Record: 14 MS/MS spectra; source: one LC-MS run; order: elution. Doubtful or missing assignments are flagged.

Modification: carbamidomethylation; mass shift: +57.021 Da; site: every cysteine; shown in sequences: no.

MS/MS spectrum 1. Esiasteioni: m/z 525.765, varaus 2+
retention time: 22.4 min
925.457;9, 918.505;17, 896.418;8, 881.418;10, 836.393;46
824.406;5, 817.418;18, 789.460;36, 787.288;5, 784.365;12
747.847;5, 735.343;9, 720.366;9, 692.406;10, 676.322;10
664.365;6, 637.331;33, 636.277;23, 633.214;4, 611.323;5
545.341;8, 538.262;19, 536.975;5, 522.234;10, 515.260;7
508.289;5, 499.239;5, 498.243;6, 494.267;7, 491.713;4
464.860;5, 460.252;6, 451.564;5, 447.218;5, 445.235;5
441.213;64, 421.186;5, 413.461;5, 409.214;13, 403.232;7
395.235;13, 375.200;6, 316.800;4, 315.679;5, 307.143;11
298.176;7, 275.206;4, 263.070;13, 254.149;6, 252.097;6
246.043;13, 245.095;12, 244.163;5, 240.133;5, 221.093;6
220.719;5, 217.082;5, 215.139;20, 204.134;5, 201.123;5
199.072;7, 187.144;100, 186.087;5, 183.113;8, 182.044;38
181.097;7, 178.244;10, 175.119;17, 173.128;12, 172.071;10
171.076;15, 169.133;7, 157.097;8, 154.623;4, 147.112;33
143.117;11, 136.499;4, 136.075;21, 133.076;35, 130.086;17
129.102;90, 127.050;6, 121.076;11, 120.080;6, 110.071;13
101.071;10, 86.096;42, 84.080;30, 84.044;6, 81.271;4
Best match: TITVNTNCK
Est. probability: 99%
Modifications: only the fixed ones
Identified fragments:
84.080	imm(K-NH3)
86.096	imm(L/I)
129.102	y1-H2O
130.086	y1-NH3
147.112	y1
187.144	a2
215.139	b2
298.176	b3-H2O
307.143	y2
421.186	y3
522.234	y4
636.277	y5
735.343	y6
836.393	y7
Likely co-fragmented peptide: GNPM[+15.9949]VYAER, 2+, precursor 526.74. Ions: b2 172.071, y1 175.119, y3 375.200, y4 538.262, y5 637.331, y6 784.365, y7 881.418

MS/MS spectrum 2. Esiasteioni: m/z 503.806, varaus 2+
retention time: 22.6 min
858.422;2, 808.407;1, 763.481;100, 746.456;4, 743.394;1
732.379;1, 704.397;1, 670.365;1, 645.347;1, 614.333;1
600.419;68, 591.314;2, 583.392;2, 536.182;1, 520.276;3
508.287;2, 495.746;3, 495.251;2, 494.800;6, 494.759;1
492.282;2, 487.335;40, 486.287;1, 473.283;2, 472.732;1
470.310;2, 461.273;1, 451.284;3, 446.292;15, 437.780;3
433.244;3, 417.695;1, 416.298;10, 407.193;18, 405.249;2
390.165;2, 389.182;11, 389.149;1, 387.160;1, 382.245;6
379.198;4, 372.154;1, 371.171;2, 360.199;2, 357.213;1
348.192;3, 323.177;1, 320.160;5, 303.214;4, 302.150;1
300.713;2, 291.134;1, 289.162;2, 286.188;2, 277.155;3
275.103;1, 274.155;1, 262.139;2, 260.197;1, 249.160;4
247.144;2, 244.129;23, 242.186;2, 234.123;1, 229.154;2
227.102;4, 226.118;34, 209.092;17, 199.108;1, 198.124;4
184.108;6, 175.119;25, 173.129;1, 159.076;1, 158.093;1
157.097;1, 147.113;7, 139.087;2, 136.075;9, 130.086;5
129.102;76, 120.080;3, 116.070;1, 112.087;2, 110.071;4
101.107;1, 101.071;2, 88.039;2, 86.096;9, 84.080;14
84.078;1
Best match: DKYLALKR
Est. probability: 99%
Modifications: none
Identified fragments:
84.080	imm(K-NH3)
86.096	imm(L/I)
88.039	a1
101.107	imm(K)
112.087	imm(R-NH3)
136.075	imm(Y)
158.093	y1-NH3
175.119	y1
226.118	b2-H2O
227.102	b2-NH3
242.186	LK internal
244.129	b2
249.160	YL-CO internal
277.155	YL internal
286.188	y2-NH3
300.713	y5++
303.214	y2
348.192	YLA internal
379.198	a3
382.245	y6++
389.182	b3-H2O
390.165	b3-NH3
405.249	KYL internal
407.193	b3
416.298	y3
437.780	y7-NH3++
446.292	y7++
461.273	YLAL internal
470.310	y4-NH3
487.335	y4
492.282	a4
494.800	precursor-H2O++
520.276	b4
583.392	y5-NH3
591.314	b5
600.419	y5
704.397	b6
746.456	y6-NH3
763.481	y6

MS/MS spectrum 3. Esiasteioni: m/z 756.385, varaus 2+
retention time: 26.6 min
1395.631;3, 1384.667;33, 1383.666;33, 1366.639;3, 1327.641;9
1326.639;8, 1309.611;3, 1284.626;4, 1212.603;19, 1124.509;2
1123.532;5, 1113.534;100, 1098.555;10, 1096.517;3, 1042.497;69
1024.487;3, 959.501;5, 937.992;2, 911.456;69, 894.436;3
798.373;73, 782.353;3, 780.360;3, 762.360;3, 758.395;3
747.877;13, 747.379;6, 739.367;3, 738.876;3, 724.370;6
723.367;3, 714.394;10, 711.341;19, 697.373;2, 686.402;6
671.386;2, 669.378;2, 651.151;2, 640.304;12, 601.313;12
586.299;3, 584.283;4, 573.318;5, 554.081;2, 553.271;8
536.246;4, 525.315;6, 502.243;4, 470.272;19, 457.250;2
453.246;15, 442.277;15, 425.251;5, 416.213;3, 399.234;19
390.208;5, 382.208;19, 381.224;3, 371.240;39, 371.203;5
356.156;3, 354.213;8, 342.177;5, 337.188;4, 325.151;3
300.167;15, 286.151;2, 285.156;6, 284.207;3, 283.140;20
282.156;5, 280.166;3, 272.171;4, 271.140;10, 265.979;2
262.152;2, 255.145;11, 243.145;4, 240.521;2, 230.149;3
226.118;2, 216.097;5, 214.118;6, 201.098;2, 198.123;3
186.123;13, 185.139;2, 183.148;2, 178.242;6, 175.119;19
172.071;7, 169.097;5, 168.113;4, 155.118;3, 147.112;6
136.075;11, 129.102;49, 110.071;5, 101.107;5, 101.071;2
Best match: KGNVAMLSASYSQR
Est. probability: 99%
Modifications: none
Identified fragments:
101.071	imm(Q)
101.107	a1
136.075	imm(Y)
168.113	b2-H2O
169.097	b2-NH3
172.071	GN internal
175.119	y1
186.123	b2
214.118	NV internal
216.097	SQ internal
271.140	GNV internal
272.171	a3
282.156	b3-H2O
283.140	b3-NH3
285.156	NVA internal
286.151	y2-NH3
300.167	b3
342.177	GNVA internal
371.240	a4
381.224	b4-H2O
382.208	b4-NH3
390.208	y3
399.234	b4
442.277	a5
453.246	b5-NH3
470.272	b5
536.246	y4-NH3
553.271	y4
573.318	a6
584.283	b6-NH3
601.313	b6
640.304	y5
686.402	a7
697.373	b7-NH3
711.341	y6
714.394	b7
747.379	precursor-H2O++
747.877	precursor-NH3++
780.360	y7-H2O
798.373	y7
894.436	y8-NH3
911.456	y8
959.501	b10
1024.487	y9-H2O
1042.497	y9
1096.517	y10-NH3
1113.534	y10
1212.603	y11
1309.611	y12-NH3
1326.639	y12
1327.641	y12 isotope
1366.639	y13-NH3
1383.666	y13
1384.667	y13 isotope

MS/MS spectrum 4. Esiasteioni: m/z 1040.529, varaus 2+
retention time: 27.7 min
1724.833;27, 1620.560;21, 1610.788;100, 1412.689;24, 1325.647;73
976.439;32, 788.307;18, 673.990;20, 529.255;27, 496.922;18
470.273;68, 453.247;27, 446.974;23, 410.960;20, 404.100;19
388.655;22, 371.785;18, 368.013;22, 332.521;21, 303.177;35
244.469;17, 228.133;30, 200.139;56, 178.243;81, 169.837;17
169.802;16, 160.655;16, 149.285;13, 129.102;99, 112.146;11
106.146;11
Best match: NLKNPTSPEAGTLEVMHNK
Est. probability: 90%
Modifications: none
Identified fragments:
129.102	y1-H2O
200.139	a2
228.133	b2
453.247	b4-NH3
470.273	b4
529.255	y4
1325.647	y12
1412.689	y13
1610.788	y15
1724.833	y16

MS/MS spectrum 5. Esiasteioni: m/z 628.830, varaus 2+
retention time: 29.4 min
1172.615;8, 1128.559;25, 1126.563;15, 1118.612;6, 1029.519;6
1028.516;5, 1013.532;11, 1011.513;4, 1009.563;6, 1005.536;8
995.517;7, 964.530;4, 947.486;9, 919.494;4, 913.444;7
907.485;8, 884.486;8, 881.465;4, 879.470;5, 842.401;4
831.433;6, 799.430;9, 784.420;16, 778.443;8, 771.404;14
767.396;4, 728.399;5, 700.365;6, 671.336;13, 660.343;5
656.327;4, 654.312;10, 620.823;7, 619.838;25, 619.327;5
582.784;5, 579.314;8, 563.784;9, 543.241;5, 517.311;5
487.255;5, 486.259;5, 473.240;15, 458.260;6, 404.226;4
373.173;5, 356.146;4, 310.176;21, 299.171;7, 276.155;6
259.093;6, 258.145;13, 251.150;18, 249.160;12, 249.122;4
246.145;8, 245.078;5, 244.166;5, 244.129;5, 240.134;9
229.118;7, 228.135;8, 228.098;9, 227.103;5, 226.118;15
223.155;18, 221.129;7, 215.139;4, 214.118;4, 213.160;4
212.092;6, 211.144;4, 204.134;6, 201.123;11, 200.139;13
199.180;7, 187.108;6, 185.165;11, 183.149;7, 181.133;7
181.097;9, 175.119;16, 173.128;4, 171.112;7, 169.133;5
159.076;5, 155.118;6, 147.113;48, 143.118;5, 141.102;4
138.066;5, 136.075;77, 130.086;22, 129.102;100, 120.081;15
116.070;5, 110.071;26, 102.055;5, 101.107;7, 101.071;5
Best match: KDELANIYYK
Est. probability: 99%
Modifications: none
Identified fragments:
101.107	a1
102.055	imm(E)
129.102	y1-H2O
130.086	y1-NH3
136.075	imm(Y)
147.113	y1
226.118	b2-H2O
227.103	b2-NH3
244.129	b2
299.171	LAN internal
310.176	y2
356.146	b3-NH3
373.173	b3
458.260	a4
473.240	y3
486.259	b4
654.312	b6-NH3
671.336	b6
700.365	y5
767.396	b7-NH3
771.404	y6
784.420	b7
884.486	y7
919.494	a8
947.486	b8
995.517	y8-H2O
1013.532	y8
1128.559	y9

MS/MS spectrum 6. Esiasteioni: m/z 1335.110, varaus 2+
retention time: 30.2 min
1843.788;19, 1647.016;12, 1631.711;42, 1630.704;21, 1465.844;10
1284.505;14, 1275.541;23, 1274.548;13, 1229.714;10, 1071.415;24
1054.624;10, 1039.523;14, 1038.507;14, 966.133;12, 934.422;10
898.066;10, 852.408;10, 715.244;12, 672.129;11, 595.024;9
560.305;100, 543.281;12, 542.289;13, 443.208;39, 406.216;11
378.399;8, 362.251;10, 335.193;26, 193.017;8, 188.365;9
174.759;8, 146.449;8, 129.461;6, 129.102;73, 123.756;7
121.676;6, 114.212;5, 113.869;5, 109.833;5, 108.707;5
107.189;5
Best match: GVKCVSPVPDPSATPEDEEDPQSTK
Est. probability: 60%
Identified fragments:
129.102	a2
335.193	y3
542.289	y5-H2O
543.281	y5-NH3
560.305	y5
715.244	PEDEED internal
1039.523	b10
1274.548	y11
1630.704	y15
1631.711	y15 isotope

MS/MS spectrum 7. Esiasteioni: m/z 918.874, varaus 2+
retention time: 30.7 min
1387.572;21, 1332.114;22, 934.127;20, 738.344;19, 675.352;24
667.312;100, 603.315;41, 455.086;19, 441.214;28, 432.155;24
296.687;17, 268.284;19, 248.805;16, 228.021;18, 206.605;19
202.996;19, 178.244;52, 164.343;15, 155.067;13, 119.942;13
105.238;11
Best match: NTM[+15.9949]SFDDGSQAPEM[+15.9949]FK
Est. probability: 90%
Modifications: oxidation on M3 and oxidation on M14
From protein: Leucine-rich repeat domain-containing protein (CTM53_10850, A0AAJ3RQ11)
Position in protein: 139-154
Species: Prevotella intermedia
Identified fragments:
432.155	b4-H2O
441.214	y3
603.315	y5-CH4SO
667.312	y5
738.344	y6
1387.572	y12

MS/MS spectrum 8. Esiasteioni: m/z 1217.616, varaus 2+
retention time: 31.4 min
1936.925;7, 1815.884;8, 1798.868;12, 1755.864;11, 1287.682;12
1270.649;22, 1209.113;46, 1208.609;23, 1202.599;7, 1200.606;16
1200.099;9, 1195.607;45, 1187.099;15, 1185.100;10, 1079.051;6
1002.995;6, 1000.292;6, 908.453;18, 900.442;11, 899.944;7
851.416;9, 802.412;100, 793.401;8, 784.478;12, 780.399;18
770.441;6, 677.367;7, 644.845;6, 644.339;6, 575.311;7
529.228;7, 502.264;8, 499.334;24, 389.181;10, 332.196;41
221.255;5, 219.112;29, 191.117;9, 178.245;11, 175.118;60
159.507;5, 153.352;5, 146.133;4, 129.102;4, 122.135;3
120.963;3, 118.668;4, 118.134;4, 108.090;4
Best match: AFLVSTPDTNTPYNEERPVKR
Est. probability: 90%
Modifications: none
Identified fragments:
175.118	y1
191.117	a2
219.112	b2
332.196	b3
499.334	y4
529.228	PDTNT internal
644.339	y10++
644.845	y10++ isotope
784.478	y6
793.401	y13-H2O++
802.412	y13++
851.416	y14-NH3++
899.944	y15-NH3++
900.442	y15-NH3++ isotope
908.453	y15++
1208.609	precursor-H2O++
1209.113	precursor-NH3++
1270.649	y10-NH3
1287.682	y10
1798.868	y15-NH3
1815.884	y15

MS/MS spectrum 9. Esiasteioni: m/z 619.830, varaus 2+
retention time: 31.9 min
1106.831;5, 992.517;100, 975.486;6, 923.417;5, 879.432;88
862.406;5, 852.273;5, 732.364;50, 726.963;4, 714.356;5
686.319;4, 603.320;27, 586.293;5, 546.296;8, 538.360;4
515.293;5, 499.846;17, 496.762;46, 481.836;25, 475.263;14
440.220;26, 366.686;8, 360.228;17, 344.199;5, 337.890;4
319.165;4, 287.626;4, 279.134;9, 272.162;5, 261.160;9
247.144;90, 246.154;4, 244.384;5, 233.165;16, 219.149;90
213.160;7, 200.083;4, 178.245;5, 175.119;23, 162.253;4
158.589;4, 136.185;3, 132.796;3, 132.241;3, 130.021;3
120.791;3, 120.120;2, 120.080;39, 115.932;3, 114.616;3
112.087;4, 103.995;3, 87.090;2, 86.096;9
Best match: FVLFEQGKDR
Est. probability: 99%
Modifications: none
Identified fragments:
86.096	imm(L/I)
112.087	imm(R-NH3)
120.080	imm(F)
175.119	y1
213.160	VL internal
219.149	a2
233.165	LF-CO internal
247.144	b2
261.160	LF internal
360.228	b3
366.686	y6++
440.220	y7++
475.263	y4
496.762	y8++
546.296	y9++
586.293	y5-NH3
603.320	y5
714.356	y6-H2O
732.364	y6
862.406	y7-NH3
879.432	y7
975.486	y8-NH3
992.517	y8

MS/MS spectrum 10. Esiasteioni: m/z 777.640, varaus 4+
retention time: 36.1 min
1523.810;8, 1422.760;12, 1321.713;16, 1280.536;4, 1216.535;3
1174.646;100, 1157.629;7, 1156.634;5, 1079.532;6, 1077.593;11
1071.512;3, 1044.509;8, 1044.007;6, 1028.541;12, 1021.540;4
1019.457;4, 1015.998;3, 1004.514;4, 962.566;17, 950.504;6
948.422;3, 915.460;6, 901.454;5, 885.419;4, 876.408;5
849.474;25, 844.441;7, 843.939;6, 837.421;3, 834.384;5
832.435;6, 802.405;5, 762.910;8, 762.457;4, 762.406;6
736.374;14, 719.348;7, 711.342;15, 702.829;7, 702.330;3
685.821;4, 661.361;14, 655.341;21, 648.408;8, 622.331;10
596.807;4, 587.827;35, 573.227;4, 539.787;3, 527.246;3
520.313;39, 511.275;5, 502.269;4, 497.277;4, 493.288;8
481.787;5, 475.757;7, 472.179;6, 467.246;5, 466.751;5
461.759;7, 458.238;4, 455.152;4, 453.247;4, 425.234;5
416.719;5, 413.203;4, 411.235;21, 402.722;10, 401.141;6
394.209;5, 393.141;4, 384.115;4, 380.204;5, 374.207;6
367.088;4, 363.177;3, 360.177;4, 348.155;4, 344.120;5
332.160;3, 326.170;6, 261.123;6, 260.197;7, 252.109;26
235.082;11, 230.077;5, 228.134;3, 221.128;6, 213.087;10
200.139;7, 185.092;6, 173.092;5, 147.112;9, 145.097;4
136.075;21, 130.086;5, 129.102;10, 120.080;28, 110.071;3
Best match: NHKLENITAGNNDYTTFPDLSNKPYLK
Est. probability: 99%
Modifications: none
Identified fragments:
110.071	imm(H)
120.080	imm(F)
129.102	y1-H2O
130.086	y1-NH3
136.075	imm(Y)
145.097	TA-CO internal
147.112	y1
173.092	TA internal
185.092	PD-CO internal
200.139	NI-CO internal
213.087	PD internal
228.134	NI internal
230.077	ND internal
235.082	b2-NH3
252.109	b2
260.197	y2
261.123	PY internal
326.170	PDL internal
344.120	NND internal
360.177	b6-NH3++
363.177	b3-NH3
374.207	PYL internal
380.204	b3
393.141	NDY internal
401.141	GNND internal
413.203	PDLS internal
416.719	b7-NH3++
425.234	b7++
466.751	b8-H2O++
467.246	b8-NH3++
475.757	b8++
481.787	y8++
493.288	b4
502.269	b9-H2O++
511.275	b9++
520.313	y4
527.246	PDLSN internal
539.787	b10++
587.827	y10++
596.807	b11++
622.331	b5
648.408	y5
655.341	PDLSNK internal
661.361	y11++
702.330	b13-H2O++
702.829	b13-NH3++
711.342	b13++
719.348	b6-NH3
736.374	b6
762.406	y13++
762.457	y6
762.910	y13++ isotope
832.435	b7-NH3
834.384	b15-H2O++
843.939	y14++
844.441	y14++ isotope
901.454	y15++
950.504	b8
962.566	y8
1004.514	b9-NH3
1021.540	b9
1044.007	y18++
1044.509	y18++ isotope
1077.593	y9
1079.532	y19++
1156.634	y10-H2O
1157.629	y10-NH3
1174.646	y10
1321.713	y11
1422.760	y12
1523.810	y13

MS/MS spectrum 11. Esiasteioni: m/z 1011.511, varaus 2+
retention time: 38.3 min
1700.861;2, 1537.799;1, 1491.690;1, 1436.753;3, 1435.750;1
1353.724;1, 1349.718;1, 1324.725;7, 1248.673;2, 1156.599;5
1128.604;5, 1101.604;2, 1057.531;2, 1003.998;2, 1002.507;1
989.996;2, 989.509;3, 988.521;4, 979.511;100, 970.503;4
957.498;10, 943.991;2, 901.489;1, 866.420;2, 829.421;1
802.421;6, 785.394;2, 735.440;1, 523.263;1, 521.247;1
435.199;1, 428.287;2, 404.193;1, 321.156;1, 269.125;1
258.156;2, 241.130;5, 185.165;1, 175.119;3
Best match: TRYTSTFLSVPVM[+15.9949]ANYR
Est. probability: 90%
Modifications: oxidation on M13
Identified fragments:
175.119	y1
241.130	b2-NH3
258.156	b2
321.156	y2-NH3
404.193	b3-NH3
435.199	y3-NH3
523.263	y4
802.421	y7-CH4SO
866.420	y7
901.489	y8-CH4SO
970.503	b8
979.511	precursor-CH4SO++
988.521	y9-CH4SO
1002.507	precursor-H2O++
1057.531	b9
1101.604	y10-CH4SO
1128.604	a10
1156.599	b10
1248.673	y11-CH4SO
1349.718	y12-CH4SO
1435.750	b13-CH4SO
1436.753	y13-CH4SO
1537.799	y14-CH4SO
1700.861	y15-CH4SO

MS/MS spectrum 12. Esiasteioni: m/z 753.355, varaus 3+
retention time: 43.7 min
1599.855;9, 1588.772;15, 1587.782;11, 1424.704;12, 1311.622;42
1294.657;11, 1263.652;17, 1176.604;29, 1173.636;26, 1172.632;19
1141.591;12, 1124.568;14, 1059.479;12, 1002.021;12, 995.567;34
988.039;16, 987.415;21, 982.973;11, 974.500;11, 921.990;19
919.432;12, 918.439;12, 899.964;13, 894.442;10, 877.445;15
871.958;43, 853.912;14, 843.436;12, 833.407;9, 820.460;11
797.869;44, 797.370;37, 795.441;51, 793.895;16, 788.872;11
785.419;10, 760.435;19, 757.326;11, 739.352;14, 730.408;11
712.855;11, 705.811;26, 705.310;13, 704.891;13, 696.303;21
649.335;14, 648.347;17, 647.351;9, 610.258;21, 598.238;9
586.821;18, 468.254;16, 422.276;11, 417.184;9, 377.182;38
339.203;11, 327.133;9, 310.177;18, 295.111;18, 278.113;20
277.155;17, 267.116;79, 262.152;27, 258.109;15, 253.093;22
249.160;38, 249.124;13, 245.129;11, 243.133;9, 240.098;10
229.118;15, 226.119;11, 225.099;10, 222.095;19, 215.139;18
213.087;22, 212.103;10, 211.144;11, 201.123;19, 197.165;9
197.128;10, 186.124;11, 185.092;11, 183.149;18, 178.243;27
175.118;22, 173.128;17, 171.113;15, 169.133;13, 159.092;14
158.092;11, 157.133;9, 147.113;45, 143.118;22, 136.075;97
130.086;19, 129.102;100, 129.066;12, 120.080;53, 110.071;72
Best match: MYYNVYIGDNTEPFEFKK
Est. probability: 90%
Modifications: none
Identified fragments:
120.080	imm(F)
129.102	y1-H2O
130.086	y1-NH3
136.075	imm(Y)
147.113	y1
267.116	a2
295.111	b2
377.182	YNV internal
422.276	y3
649.335	PFEFK internal
712.855	y12++
795.441	y6
1311.622	y11
1424.704	y12
1587.782	y13

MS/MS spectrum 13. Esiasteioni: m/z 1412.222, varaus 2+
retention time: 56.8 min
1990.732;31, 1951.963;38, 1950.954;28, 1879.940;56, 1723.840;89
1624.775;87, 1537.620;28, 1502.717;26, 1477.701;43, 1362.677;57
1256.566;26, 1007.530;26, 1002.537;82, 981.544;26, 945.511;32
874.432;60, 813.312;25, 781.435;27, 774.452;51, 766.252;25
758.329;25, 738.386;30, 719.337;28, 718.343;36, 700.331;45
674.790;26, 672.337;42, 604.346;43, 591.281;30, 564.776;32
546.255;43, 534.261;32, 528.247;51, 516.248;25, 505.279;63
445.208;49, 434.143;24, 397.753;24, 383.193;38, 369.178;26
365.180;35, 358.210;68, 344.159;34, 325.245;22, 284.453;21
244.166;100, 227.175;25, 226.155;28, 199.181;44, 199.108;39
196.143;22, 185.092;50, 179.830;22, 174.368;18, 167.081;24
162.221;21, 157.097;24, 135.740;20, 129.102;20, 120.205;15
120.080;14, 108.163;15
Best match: LIPSPTYTAGVVFDSSWGGNGLVFNPK
Est. probability: 99%
Modifications: none
Identified fragments:
120.080	imm(F)
129.102	y1-H2O
199.181	a2
226.155	y2-H2O
227.175	b2
244.166	y2
358.210	y3
383.193	PSPT internal
505.279	y4
546.255	PSPTY internal
591.281	PTYTAG internal
604.346	y5
774.452	y7
945.511	y9
1002.537	y10
1362.677	y13
1477.701	y14
1624.775	y15
1723.840	y16
1879.940	y18
1950.954	y19
1951.963	y19 isotope

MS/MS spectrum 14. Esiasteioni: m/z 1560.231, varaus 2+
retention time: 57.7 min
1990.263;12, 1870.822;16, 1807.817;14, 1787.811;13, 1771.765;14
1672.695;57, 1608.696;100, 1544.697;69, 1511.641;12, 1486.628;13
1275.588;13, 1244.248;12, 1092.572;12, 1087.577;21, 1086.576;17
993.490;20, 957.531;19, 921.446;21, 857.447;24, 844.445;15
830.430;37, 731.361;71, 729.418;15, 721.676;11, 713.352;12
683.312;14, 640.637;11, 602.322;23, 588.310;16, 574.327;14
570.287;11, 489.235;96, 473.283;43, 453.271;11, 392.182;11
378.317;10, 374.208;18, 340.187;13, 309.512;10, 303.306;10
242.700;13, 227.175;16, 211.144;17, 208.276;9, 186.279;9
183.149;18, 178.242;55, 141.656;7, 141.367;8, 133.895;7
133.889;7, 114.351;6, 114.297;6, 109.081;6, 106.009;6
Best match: ILEPIYDLEVYVPGDYM[+15.9949]GDVM[+15.9949]SDLQGR
Est. probability: 90%
Modifications: oxidation on M17 and oxidation on M21
Identified fragments:
227.175	b2
340.187	LEP internal
374.208	PIY internal
392.182	IYD internal
453.271	b4
473.283	y4
489.235	PIYD internal
588.310	y5
602.322	PIYDL internal
729.418	b6
731.361	PIYDLE internal
844.445	b7
857.447	y8-CH4SO
921.446	y8
957.531	b8
1086.576	b9
1087.577	b9 isotope
1511.641	y14-CH4SO
1608.696	y15-CH4SO
1672.695	y15
1771.765	y16
1870.822	y17-CH4SO

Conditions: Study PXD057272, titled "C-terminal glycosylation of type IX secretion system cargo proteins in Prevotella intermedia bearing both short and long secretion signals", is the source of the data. The sample was sourced from Prevotella intermedia ATCC 25611 = DSM 20706. Conditions of this sample: strain: ATCC 25611; medium: brain-heart infusion and tryptic soy broth with hemin, vitamin K and cysteine; time: 24 h growth. The proteins were cleaved with trypsin. Instrument = Orbitrap Fusion Lumos.